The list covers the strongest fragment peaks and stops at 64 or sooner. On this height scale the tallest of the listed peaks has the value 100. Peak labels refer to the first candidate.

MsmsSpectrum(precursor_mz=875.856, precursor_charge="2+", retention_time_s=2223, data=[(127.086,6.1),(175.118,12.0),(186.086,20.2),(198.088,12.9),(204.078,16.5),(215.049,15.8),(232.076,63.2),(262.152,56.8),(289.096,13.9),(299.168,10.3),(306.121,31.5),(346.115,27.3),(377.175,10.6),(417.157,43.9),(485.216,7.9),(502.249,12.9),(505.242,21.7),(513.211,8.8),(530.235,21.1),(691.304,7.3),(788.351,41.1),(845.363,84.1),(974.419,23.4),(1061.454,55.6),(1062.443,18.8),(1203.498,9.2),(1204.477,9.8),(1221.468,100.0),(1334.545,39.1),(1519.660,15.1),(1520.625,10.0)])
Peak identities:
- y1, 175.118
- y2, 262.152
- y3, 377.175
- y4, 505.242
- y6, 691.304
- y7, 788.351
- y8, 845.363
- y9, 974.419
- y10, 1061.454
- y11, 1221.468
- y12, 1334.545
- y14, 1519.660
- b2, 232.076
- b3, 289.096
- b4, 417.157
- b5, 530.235
- y11-NH3, 1204.477
- b5-NH3, 513.211
- a2, 204.078
- internal GQ, 186.086
Peptide: AC(+57.02)GQIC(+57.02)SEGPGEQDSR, probability 99%
Modified residues: carbamidomethylation on C2 and carbamidomethylation on C6
Formula: C66H107N23O29S2
Theoretical neutral mass: 1749.7046 Da
Matched intensity: 80%
Bonds covered: 13 of 15
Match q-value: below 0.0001
Stretches of unproven order: A1-C2, G11-E12

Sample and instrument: The sample was prepared from Rattus norvegicus. Proteins were cut into peptides with trypsin. The instrument used was Q Exactive.